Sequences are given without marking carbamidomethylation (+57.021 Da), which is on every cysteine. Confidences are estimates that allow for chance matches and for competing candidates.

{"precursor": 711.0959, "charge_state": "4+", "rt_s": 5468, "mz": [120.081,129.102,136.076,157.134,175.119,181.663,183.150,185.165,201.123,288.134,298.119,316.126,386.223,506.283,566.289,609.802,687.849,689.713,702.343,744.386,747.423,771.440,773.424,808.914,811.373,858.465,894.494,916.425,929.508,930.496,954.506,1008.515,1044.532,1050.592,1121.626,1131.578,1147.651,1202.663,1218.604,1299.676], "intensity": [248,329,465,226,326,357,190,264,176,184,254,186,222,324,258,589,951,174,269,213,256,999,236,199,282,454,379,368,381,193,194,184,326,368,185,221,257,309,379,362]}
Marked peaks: [(175.119, "y1"), (771.440, "y6"), (386.223, "y6^2+"), (858.465, "y7"), (929.508, "y8"), (1044.532, "y9"), (1131.578, "y10"), (566.289, "y10^2+"), (1218.604, "y11"), (609.802, "y11^2+"), (687.849, "y13^2+"), (744.386, "y14^2+"), (808.914, "y15^2+"), (316.126, "b2"), (1299.676, "y12-18"), (298.119, "b2-18"), (916.425, "b7-18"), (288.134, "a2"), (120.081, "immonium F"), (136.076, "immonium Y")]
Peptide call: EWVEKDFYQELGVSSDASPEEIKR (highly likely)
Modifications: none
Chemical formula: C126H189N31O44
Matched intensity: 60%
Measured neutral mass: 2840.354 Da
Residues the ladder does not order: E1-W2, V3-Q9, G12-V13, P19-K23

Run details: The biological source of the sample is Mycobacterium tuberculosis H37Rv. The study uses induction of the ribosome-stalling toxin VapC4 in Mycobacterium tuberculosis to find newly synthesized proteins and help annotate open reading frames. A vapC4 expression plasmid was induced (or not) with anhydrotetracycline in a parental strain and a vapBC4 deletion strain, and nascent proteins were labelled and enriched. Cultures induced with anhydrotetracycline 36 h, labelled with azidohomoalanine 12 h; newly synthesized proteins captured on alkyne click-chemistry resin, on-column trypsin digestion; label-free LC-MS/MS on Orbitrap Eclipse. enzyme=trypsin. Recorded on Orbitrap Eclipse.